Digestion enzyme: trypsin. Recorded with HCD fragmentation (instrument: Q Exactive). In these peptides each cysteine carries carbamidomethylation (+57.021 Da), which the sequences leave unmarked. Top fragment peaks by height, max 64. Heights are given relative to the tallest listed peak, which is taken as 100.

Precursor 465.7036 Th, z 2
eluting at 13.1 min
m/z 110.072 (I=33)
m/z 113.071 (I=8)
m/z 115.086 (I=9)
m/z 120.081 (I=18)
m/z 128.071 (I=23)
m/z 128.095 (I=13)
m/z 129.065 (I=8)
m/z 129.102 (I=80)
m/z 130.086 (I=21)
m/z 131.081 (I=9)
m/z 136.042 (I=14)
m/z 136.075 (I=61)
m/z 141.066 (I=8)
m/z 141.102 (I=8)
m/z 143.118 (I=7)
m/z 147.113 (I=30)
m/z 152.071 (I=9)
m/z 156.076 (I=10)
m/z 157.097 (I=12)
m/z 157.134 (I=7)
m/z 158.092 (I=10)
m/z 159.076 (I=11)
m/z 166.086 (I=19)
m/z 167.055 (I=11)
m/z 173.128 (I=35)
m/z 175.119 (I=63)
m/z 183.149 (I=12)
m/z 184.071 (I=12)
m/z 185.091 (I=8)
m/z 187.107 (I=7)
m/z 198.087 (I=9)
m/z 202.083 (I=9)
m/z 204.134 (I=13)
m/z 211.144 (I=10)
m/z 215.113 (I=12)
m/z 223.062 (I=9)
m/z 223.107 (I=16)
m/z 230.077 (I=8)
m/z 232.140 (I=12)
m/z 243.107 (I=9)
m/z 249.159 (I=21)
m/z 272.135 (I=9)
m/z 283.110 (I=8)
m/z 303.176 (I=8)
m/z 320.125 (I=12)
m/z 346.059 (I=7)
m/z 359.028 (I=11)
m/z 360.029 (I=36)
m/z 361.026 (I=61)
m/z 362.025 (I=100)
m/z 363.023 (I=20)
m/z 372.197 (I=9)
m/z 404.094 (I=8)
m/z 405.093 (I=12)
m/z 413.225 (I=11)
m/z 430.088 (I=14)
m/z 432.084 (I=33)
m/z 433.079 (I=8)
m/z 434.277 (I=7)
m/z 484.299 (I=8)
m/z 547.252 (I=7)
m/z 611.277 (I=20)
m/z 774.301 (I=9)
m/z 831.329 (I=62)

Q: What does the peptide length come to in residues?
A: Length: 8 residues.

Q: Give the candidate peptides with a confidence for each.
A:
- VGM[Dioxidation]FSSDR, probability 0.90

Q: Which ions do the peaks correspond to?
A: y1 175.119; y5 611.277; y6 774.301; y7 831.329; b2 157.097; b3 320.125; y1-17 158.092; y2-18 272.135; a2 129.102; imm(F) 120.081

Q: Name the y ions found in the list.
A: y1, y5, y6 and y7.

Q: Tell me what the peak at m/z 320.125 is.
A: Peak at m/z 320.125, assigned b3: the first 3 residues (VGM), charge 1+.

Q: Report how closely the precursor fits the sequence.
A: The calculated value is m/z 465.7029, and the resulting error is +1.5 ppm.